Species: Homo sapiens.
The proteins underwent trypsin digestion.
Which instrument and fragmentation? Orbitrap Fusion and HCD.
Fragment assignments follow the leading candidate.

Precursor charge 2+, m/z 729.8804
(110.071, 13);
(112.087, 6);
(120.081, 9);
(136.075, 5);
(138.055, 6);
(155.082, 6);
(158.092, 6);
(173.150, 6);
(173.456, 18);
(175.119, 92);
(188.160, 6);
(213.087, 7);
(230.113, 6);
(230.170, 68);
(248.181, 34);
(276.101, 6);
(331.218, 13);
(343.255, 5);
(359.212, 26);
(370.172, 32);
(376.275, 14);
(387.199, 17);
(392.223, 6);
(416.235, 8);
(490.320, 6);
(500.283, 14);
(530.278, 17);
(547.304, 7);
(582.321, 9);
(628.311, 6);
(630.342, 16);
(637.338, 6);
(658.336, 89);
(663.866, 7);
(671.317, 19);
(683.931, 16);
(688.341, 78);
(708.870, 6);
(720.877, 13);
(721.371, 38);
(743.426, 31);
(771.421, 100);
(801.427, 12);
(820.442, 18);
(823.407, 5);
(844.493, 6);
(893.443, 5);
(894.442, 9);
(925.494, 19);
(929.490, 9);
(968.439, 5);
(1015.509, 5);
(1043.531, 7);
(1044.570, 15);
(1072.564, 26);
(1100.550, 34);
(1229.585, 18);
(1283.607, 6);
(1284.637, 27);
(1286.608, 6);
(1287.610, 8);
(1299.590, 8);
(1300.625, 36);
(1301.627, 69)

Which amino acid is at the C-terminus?
The residue is arginine (R).

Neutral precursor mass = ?
It comes to 1457.746 Da, via (m/z − 1.00728) × 2.

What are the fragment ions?
y1 +R at 175.119, y3 +PD at 387.199, y6 +PGF at 688.341, y7 +I at 801.427, y8 +Q at 929.490, y9 +N at 1043.531, y10 +G at 1100.550, b1 +[TMT6plex]-E at 359.212, b2 +G at 416.235, b3 +N at 530.278, b4 +Q at 658.336, b5 +I at 771.421, b7 +PG at 925.494, b8 +F at 1072.564, b10 +PD at 1284.637, y1-17 at 158.092, y3-17 at 370.172, y6-17 at 671.317, a1 at 331.218, a4 at 630.342, a5 at 743.426, a8 at 1044.570, prec-18^2 at 720.877, prec-17^2 at 721.371, internal PG at 155.082, internal PD at 213.087, immonium R-17 at 112.087, immonium F at 120.081, whole tag at 230.170

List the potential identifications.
{"[TMT6plex]-EGNQIPGFPDR": "99%"}

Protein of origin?
Rab-like protein 3 (RABL3, Q5HYI8), residues 212 to 222.